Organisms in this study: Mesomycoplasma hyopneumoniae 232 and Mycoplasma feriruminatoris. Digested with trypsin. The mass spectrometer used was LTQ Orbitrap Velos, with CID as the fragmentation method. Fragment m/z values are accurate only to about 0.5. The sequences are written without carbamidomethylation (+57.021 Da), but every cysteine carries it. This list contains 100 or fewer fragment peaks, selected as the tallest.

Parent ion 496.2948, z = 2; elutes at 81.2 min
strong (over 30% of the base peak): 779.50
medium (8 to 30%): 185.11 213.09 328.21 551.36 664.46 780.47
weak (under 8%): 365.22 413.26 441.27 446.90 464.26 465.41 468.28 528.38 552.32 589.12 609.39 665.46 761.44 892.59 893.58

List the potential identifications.
VIDLSVFAK
Confidence: confident, 99%

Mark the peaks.
mz,ion
185.11,a2
213.09,b2
328.21,b3
365.22,y3
413.26,a4
441.27,b4
446.90,y8(2+)
464.26,y4
465.41,y4 13C
528.38,b5
551.36,y5
552.32,y5 13C
609.39,b6-H2O
664.46,y6
665.46,y6 13C
761.44,y7-H2O
779.50,y7
780.47,y7 13C
892.59,y8
893.58,y8 13C

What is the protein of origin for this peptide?
Surface lipoprotein (p65, Q5ZZN0, Mesomycoplasma hyopneumoniae), residues 375 to 383.

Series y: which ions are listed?
y3, y4, y5, y6, y7 and y8.

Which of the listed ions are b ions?
b2, b3, b4 and b5.